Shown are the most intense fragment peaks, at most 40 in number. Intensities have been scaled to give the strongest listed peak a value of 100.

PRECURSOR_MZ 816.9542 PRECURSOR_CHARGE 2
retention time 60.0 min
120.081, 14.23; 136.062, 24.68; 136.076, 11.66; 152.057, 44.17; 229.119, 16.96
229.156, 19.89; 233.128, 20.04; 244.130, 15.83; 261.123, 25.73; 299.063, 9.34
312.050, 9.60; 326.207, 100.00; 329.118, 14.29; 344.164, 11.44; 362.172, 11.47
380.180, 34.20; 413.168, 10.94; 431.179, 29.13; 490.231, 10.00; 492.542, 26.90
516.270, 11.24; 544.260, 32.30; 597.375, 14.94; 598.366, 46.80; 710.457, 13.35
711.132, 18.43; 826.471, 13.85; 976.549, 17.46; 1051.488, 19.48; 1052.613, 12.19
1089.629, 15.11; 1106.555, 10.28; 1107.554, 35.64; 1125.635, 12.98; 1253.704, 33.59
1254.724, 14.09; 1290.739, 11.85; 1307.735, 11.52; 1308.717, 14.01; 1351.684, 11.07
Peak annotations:
- 380.180: y3 +PYT
- 976.549: y8
- 1089.629: y9 +I
- 229.119: b2 +LD
- 431.179: b4 +SD
- 544.260: b5 +I
- 1125.635: b10
- 1253.704: b11 +Q
- 362.172: y3-18
- 490.231: y4-18
- 413.168: b4-18
- 136.076: imm(Y)
Interpretation: LDSDIIVQKIQPYT (0.90)
Formula: C74H121N17O24
Intensity explained: 28%
Species: Homo sapiens
Residues the ladder does not order: L1-D2, S3-D4, V7-I10, P12-T14

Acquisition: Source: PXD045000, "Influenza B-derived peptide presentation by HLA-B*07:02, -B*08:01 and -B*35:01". Source organism: Homo sapiens. Sample conditions: strain: C1R.B*35:01; material: B-lymphoblastoid cells; genotype: transfected with HLA-B*35:01; treatment: uninfected; extract: HLA class I peptides immunopurified with W6/32 antibody; fraction: pool 3. No protease was added before measurement. Data acquired on Q Exactive.